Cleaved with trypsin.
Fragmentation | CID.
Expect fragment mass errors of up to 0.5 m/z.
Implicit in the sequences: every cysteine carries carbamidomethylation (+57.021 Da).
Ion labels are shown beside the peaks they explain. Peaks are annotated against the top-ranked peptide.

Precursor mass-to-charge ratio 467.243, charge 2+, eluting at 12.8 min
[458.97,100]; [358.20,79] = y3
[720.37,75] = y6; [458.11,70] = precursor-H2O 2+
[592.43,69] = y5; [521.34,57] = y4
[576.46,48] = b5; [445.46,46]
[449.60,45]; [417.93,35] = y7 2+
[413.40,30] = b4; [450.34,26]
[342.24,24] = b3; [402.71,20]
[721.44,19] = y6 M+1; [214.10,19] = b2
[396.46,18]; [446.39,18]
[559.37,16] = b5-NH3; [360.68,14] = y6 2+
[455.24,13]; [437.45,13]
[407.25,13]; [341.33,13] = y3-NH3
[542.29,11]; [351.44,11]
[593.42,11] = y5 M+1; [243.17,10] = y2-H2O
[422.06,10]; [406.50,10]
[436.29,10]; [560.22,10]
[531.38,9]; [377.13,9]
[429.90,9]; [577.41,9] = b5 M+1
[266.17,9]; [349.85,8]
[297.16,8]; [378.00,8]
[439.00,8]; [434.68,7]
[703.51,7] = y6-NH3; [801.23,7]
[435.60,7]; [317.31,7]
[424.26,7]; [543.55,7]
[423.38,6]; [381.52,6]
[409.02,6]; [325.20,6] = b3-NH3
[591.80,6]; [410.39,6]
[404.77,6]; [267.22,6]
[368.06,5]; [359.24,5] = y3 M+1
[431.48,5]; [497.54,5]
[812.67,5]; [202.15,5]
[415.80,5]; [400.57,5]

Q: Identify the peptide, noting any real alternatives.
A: {"VNQAYPNK": "very high, 99%"}

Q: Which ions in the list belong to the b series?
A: b2, b3, b4 and b5.

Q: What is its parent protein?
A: Uncharacterized phosphatase PhoE (phoE, O07617), residues 125 to 132.

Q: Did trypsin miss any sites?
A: It has none.